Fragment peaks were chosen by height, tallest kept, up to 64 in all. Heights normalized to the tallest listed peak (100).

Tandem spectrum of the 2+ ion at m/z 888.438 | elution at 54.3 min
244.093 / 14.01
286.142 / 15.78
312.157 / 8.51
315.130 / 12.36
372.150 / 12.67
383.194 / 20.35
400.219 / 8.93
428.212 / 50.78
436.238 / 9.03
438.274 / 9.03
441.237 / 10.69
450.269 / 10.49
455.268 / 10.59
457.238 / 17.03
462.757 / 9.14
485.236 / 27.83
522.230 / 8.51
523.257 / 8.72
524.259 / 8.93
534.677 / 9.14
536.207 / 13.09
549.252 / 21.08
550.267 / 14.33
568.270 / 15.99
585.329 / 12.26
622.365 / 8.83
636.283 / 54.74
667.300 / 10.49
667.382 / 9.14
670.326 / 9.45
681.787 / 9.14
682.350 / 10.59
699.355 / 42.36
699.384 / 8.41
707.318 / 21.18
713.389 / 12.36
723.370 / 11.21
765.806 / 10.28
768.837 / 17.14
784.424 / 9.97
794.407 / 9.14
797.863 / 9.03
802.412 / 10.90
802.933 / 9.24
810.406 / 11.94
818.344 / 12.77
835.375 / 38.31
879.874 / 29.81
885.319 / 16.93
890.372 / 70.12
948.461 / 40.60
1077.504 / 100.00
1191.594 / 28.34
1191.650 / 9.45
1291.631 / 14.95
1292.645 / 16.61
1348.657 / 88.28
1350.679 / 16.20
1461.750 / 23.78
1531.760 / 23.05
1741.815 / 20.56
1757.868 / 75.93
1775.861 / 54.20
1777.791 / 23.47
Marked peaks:
- y5, 549.252
- y6, 636.283
- y7, 707.318
- y8, 835.375
- y9, 948.461
- y10, 1077.504
- y12, 1291.631
- y13, 1348.657
- y14, 1461.750
- y16^2, 802.412
- b3, 244.093
- b4, 315.130
- b5, 428.212
- b6, 485.236
- y8-NH3, 818.344
- b7-H2O, 568.270
- b9-H2O, 810.406
- a5, 400.219
- a6, 457.238
- precursor, 1775.861
- y12 isotope, 1292.645
Candidates:
1. GDAAIGTLELQASGTEDK (very strong, 99%)
Modified residues: none; Formula: C73H122N20O31; Cleavages seen: 11 of 17; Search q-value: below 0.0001; Observed mass: 1774.861 Da

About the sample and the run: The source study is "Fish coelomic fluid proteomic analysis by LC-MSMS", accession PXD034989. Protease used: trypsin. Acquisition instrument: timsTOF Pro.